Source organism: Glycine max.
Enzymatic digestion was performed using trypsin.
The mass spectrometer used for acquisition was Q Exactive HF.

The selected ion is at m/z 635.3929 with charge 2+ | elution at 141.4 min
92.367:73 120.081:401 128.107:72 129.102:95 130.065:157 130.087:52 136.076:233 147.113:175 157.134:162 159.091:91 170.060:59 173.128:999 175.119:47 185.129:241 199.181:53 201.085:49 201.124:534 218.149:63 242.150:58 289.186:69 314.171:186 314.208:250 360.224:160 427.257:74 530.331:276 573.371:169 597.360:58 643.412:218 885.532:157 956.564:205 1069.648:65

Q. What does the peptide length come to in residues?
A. The peptide has 13 residues.

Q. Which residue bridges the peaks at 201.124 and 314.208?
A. Gap of 113.084 observed, consistent with residue mass 113.084 for leucine or isoleucine (L/I).

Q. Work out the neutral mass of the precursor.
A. 1268.771 Da. Working: subtract the proton mass 1.00728 from the m/z, then multiply by 2.

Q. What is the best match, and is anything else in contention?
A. SILAEILGIAAAK, probability 99%

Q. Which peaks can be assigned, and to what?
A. a2+ = 173.128, b2+ = 201.124, y6+ = 530.331, b3+ = 314.208, int LA = 185.129, y7+ = 643.412, y10+ = 956.564, int LAE = 314.171, y1+ = 147.113, int LA-CO = 157.134, y4+ = 360.224, y9+ = 885.532, y1-H2O+ = 129.102, int ILAE = 427.257, y3+ = 289.186, y11+ = 1069.648, y2+ = 218.149, int GIA = 242.150, y1-NH3+ = 130.087, int AE = 201.085